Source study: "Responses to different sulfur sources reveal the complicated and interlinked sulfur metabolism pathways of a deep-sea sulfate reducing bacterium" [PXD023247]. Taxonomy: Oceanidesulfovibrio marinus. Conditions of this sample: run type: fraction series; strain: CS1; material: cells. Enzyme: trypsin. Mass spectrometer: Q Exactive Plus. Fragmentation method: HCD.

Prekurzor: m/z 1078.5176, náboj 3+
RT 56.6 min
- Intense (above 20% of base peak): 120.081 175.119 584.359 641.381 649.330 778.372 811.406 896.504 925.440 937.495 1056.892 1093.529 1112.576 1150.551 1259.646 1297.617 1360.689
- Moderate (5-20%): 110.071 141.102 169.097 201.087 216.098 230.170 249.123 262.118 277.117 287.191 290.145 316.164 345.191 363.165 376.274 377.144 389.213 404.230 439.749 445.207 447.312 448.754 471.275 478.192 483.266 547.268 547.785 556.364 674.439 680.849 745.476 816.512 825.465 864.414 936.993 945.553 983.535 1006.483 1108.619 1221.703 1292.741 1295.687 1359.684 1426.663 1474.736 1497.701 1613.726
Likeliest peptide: (+229.16)-GPSLGPSASEFTNFDAEFGPAFEPYVDR (prob. 99%)
Chemical formula: C145[13C]4H210N33[15N]O47
Mass error: +3.6 ppm
Share of listed intensity explained: 73%
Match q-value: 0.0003
Interpreted peaks:
175.119 y1
290.145 y2
389.213 y3
649.330 y5
778.372 y6
925.440 y7
1093.529 y9
547.268 y9++
1150.551 y10
1297.617 y11
1426.663 y12
1497.701 y13
287.191 b1
471.275 b3
584.359 b4
641.381 b5
825.465 b7
896.504 b8
983.535 b9
1112.576 b10
1259.646 b11
1360.689 b12
1474.736 b13
316.164 y5-H2O++
556.364 a4
141.102 int. PA-CO
169.097 int. PA
201.087 int. AE
216.098 int. TN
249.123 int. FT
262.118 int. NF
277.117 int. EF
363.165 int. FTN
377.144 int. NFD
445.207 int. PAFE
478.192 int. TNFD
120.081 imm(F)
230.170 cleaved tag